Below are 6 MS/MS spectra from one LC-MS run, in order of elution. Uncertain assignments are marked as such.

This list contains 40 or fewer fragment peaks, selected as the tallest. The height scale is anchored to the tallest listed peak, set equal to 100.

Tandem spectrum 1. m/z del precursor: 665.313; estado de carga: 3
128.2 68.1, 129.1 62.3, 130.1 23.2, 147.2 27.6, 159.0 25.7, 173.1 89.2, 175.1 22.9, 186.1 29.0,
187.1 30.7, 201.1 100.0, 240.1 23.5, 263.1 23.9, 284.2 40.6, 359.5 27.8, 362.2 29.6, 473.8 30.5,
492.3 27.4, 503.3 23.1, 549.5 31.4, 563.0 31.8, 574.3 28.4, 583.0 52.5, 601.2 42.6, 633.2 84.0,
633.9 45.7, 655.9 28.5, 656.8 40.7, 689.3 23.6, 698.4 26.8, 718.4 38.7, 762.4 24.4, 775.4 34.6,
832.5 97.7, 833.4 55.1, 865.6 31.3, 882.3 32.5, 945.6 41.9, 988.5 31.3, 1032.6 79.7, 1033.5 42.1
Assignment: VTGEDVDM(ox)VSLGGPEAHHK - firm, 99%
Ion assignments:
128.2 68.1 ?, 129.1 62.3 ?, 130.1 23.2 ?, 147.2 27.6 y1, 159.0 25.7 ?, 173.1 89.2 a2, 175.1 22.9 ?, 186.1 29.0 ?,
187.1 30.7 ?, 201.1 100.0 b2, 240.1 23.5 b3-H2O, 263.1 23.9 ?, 284.2 40.6 y2, 359.5 27.8 ?, 362.2 29.6 ?, 473.8 30.5 ?,
492.3 27.4 y4, 503.3 23.1 ?, 549.5 31.4 ?, 563.0 31.8 ?, 574.3 28.4 ?, 583.0 52.5 ?, 601.2 42.6 b6, 633.2 84.0 ?,
633.9 45.7 ?, 655.9 28.5 ?, 656.8 40.7 ?, 689.3 23.6 ?, 698.4 26.8 b7-H2O, 718.4 38.7 y6, 762.4 24.4 ?, 775.4 34.6 y7,
832.5 97.7 y8, 833.4 55.1 y8 iso1, 865.6 31.3 ?, 882.3 32.5 ?, 945.6 41.9 y9, 988.5 31.3 ?, 1032.6 79.7 y10, 1033.5 42.1 y10 iso1

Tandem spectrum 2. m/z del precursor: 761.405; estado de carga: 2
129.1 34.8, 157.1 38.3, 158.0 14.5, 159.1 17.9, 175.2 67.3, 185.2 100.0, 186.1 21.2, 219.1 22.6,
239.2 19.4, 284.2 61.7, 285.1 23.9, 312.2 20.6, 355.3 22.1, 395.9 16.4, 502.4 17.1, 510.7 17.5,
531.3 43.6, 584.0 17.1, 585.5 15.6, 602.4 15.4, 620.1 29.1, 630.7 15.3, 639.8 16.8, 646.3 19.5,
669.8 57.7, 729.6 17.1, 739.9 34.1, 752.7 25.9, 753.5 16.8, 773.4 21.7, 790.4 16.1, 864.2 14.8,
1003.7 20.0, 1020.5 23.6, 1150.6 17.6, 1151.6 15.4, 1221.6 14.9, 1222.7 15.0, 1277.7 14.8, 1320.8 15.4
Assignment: ALVAFTQ(deam)SGDTVRR - firm, 98%
Ion assignments:
129.1 34.8 ?, 157.1 38.3 a2, 158.0 14.5 ?, 159.1 17.9 ?, 175.2 67.3 y1, 185.2 100.0 b2, 186.1 21.2 ?, 219.1 22.6 ?,
239.2 19.4 ?, 284.2 61.7 b3, 285.1 23.9 ?, 312.2 20.6 ?, 355.3 22.1 b4, 395.9 16.4 y7^2+, 502.4 17.1 b5, 510.7 17.5 ?,
531.3 43.6 y4, 584.0 17.1 ?, 585.5 15.6 b6-H2O, 602.4 15.4 ?, 620.1 29.1 y11^2+, 630.7 15.3 ?, 639.8 16.8 ?, 646.3 19.5 y5,
669.8 57.7 y12^2+, 729.6 17.1 ?, 739.9 34.1 ?, 752.7 25.9 p-H2O^2+, 753.5 16.8 ?, 773.4 21.7 y7-NH3, 790.4 16.1 y7, 864.2 14.8 ?,
1003.7 20.0 ?, 1020.5 23.6 y9, 1150.6 17.6 y10-NH3, 1151.6 15.4 y10-NH3 iso1, 1221.6 14.9 y11-NH3, 1222.7 15.0 ?, 1277.7 14.8 ?, 1320.8 15.4 ?

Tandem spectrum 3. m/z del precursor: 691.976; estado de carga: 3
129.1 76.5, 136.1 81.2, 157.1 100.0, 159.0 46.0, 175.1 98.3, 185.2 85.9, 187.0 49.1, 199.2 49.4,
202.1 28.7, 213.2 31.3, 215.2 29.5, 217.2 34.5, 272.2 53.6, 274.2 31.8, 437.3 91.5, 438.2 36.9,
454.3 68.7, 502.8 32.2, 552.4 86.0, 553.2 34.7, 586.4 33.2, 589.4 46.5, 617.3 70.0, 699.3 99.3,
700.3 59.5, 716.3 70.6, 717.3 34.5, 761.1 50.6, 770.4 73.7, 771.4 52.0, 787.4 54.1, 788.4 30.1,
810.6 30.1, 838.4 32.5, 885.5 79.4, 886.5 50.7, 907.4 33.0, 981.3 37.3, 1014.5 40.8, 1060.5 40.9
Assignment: SGTAHYVASGEQ(deam)DAFDYVR - fair, 80%
Ion assignments:
129.1 76.5 ?, 136.1 81.2 immonium Y, 157.1 100.0 ?, 159.0 46.0 ?, 175.1 98.3 y1, 185.2 85.9 ?, 187.0 49.1 ?, 199.2 49.4 ?,
202.1 28.7 ?, 213.2 31.3 ?, 215.2 29.5 ?, 217.2 34.5 ?, 272.2 53.6 ?, 274.2 31.8 y2, 437.3 91.5 y3, 438.2 36.9 y3 iso1,
454.3 68.7 b5, 502.8 32.2 ?, 552.4 86.0 y4, 553.2 34.7 y4 iso1, 586.4 33.2 ?, 589.4 46.5 ?, 617.3 70.0 b6, 699.3 99.3 y5,
700.3 59.5 y5 iso1, 716.3 70.6 b7, 717.3 34.5 b7 iso1, 761.1 50.6 ?, 770.4 73.7 y6, 771.4 52.0 ?, 787.4 54.1 b8, 788.4 30.1 b8 iso1,
810.6 30.1 ?, 838.4 32.5 ?, 885.5 79.4 y7, 886.5 50.7 y7 iso1, 907.4 33.0 ?, 981.3 37.3 ?, 1014.5 40.8 y8, 1060.5 40.9 b11

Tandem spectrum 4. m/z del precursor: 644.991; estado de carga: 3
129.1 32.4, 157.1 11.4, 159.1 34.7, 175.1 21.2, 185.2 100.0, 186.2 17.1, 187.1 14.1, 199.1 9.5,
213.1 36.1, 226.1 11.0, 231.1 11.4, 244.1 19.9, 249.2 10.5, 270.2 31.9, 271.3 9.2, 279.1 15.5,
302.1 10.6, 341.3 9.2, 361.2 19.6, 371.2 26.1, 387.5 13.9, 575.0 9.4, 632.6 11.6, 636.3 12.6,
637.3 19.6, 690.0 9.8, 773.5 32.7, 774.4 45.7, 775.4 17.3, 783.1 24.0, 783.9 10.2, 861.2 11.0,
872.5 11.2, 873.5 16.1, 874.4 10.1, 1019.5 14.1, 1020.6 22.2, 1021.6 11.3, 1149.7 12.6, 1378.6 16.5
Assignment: VLGVSVDNEFVHFQ(deam)WR - fair, 75% or VLGVSVDN(deam)EFVHFQWR - speculative, 15%
The site of the modification is ambiguous.
Ion assignments under the best match:
129.1 32.4 ?, 157.1 11.4 y1-H2O, 159.1 34.7 immonium W, 175.1 21.2 y1, 185.2 100.0 a2, 186.2 17.1 ?, 187.1 14.1 ?, 199.1 9.5 ?,
213.1 36.1 b2, 226.1 11.0 ?, 231.1 11.4 ?, 244.1 19.9 ?, 249.2 10.5 ?, 270.2 31.9 b3, 271.3 9.2 ?, 279.1 15.5 ?,
302.1 10.6 ?, 341.3 9.2 a4, 361.2 19.6 y2, 371.2 26.1 ?, 387.5 13.9 ?, 575.0 9.4 ?, 632.6 11.6 y9^2+, 636.3 12.6 ?,
637.3 19.6 y4, 690.0 9.8 y10^2+, 773.5 32.7 ?, 774.4 45.7 y5, 775.4 17.3 y5 iso1, 783.1 24.0 y12^2+, 783.9 10.2 ?, 861.2 11.0 y14^2+,
872.5 11.2 ?, 873.5 16.1 y6, 874.4 10.1 y6 iso1, 1019.5 14.1 ?, 1020.6 22.2 y7, 1021.6 11.3 y7 iso1, 1149.7 12.6 y8, 1378.6 16.5 y10

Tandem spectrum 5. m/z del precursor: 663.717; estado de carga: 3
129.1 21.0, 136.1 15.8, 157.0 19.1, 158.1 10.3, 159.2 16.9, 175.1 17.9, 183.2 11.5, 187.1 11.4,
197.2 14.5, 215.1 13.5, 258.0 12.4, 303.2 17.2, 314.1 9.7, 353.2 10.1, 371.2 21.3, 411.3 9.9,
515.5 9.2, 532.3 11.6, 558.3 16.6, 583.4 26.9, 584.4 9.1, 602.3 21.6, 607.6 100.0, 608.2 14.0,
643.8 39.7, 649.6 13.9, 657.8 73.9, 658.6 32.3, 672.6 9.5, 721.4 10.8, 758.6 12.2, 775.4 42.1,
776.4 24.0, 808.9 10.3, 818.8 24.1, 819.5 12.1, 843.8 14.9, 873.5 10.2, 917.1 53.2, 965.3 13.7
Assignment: RPVPIPDAIRDLLASAAGR via the M+1 peak - firm, 99%
Ion assignments:
129.1 21.0 a1, 136.1 15.8 ?, 157.0 19.1 y1-H2O, 158.1 10.3 ?, 159.2 16.9 ?, 175.1 17.9 y1, 183.2 11.5 ?, 187.1 11.4 ?,
197.2 14.5 ?, 215.1 13.5 y2-NH3, 258.0 12.4 ?, 303.2 17.2 y3, 314.1 9.7 ?, 353.2 10.1 b3, 371.2 21.3 ?, 411.3 9.9 ?,
515.5 9.2 y10^2+, 532.3 11.6 y6, 558.3 16.6 b10^2+, 583.4 26.9 ?, 584.4 9.1 ?, 602.3 21.6 ?, 607.6 100.0 y12^2+, 608.2 14.0 ?,
643.8 39.7 ?, 649.6 13.9 ?, 657.8 73.9 p-H2O^3+, 658.6 32.3 ?, 672.6 9.5 b12^2+, 721.4 10.8 ?, 758.6 12.2 y8, 775.4 42.1 b7,
776.4 24.0 b7 iso1, 808.9 10.3 ?, 818.8 24.1 y16^2+, 819.5 12.1 ?, 843.8 14.9 b16^2+, 873.5 10.2 y9, 917.1 53.2 ?, 965.3 13.7 ?

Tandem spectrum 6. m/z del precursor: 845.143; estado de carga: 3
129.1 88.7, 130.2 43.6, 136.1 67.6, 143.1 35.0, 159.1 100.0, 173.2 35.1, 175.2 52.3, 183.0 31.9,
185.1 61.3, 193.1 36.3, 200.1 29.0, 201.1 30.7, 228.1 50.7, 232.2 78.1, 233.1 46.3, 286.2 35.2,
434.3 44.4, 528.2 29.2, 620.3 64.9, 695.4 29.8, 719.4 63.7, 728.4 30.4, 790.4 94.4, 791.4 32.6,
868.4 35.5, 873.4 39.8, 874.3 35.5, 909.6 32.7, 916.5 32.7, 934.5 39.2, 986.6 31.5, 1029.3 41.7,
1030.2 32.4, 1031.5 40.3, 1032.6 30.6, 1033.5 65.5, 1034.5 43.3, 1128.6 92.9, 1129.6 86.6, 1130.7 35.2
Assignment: LVDGLGLKLPIIATPYGTFETASR via the M+1 peak - good, 90%
Ion assignments:
129.1 88.7 ?, 130.2 43.6 ?, 136.1 67.6 immonium Y, 143.1 35.0 ?, 159.1 100.0 ?, 173.2 35.1 ?, 175.2 52.3 y1, 183.0 31.9 ?,
185.1 61.3 a2, 193.1 36.3 ?, 200.1 29.0 ?, 201.1 30.7 ?, 228.1 50.7 ?, 232.2 78.1 ?, 233.1 46.3 ?, 286.2 35.2 ?,
434.3 44.4 y4, 528.2 29.2 ?, 620.3 64.9 ?, 695.4 29.8 ?, 719.4 63.7 ?, 728.4 30.4 ?, 790.4 94.4 ?, 791.4 32.6 ?,
868.4 35.5 y8, 873.4 39.8 ?, 874.3 35.5 ?, 909.6 32.7 b9, 916.5 32.7 ?, 934.5 39.2 ?, 986.6 31.5 ?, 1029.3 41.7 ?,
1030.2 32.4 ?, 1031.5 40.3 y9, 1032.6 30.6 y9 iso1, 1033.5 65.5 ?, 1034.5 43.3 ?, 1128.6 92.9 y10, 1129.6 86.6 ?, 1130.7 35.2 ?

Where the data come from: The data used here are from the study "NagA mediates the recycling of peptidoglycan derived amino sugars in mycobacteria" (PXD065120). Taxonomy: Mycolicibacterium smegmatis. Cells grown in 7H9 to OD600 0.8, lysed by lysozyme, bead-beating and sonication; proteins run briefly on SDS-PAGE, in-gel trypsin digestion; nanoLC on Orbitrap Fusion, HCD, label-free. Recorded for this sample: material: whole cells; medium: Middlebrook 7H9; time: mid-exponential phase (OD600 0.8); genotype: wild type. Protease: trypsin. Acquisition was done on Orbitrap Fusion. MS2 resolution: low (0.5 m/z tolerance).